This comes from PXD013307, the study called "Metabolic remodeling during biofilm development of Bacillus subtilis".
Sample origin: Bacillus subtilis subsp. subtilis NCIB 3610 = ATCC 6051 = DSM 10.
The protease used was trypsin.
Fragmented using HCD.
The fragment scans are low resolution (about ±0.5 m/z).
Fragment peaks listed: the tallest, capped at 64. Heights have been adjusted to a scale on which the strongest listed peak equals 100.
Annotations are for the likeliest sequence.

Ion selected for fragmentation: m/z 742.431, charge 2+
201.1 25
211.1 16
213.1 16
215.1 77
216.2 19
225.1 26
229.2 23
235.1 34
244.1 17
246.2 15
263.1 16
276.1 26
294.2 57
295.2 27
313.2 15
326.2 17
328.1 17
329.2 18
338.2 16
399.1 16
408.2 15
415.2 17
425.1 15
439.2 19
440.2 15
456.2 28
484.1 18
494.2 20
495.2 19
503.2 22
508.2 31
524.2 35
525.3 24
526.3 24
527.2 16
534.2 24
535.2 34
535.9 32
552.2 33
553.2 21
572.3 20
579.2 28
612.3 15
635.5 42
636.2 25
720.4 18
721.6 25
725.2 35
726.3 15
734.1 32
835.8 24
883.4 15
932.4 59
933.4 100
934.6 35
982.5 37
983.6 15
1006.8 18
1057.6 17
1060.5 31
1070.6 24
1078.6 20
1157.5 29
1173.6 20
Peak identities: 294.2 y2+ +FK | 494.2 y4+ +SI | 720.4 y6+ +LL | 932.4 y8+ +PD | 535.2 y9++ +H | 635.5 y11++ +LS | 215.1 b2+ +TL | 328.1 b3+ +L | 415.2 b4+ +S | 552.2 b5+ +H | 276.1 y2-H2O+ | 534.2 b5-H2O+
Interpretation: TLLSHPDLLSIFK
Assignment confidence: 0.99
Lower-ranked matches: none
Modifications: none
Molecular formula: C70H114N16O19
Calculated mass: 1482.8446 Da
Explained intensity: 26%
Cleavages seen: 7 of 12
Protein: Uncharacterized protein YtbQ (ytbQ, P53560)
Residues the ladder does not order: T1-L2, P6-D7, S10-I11, F12-K13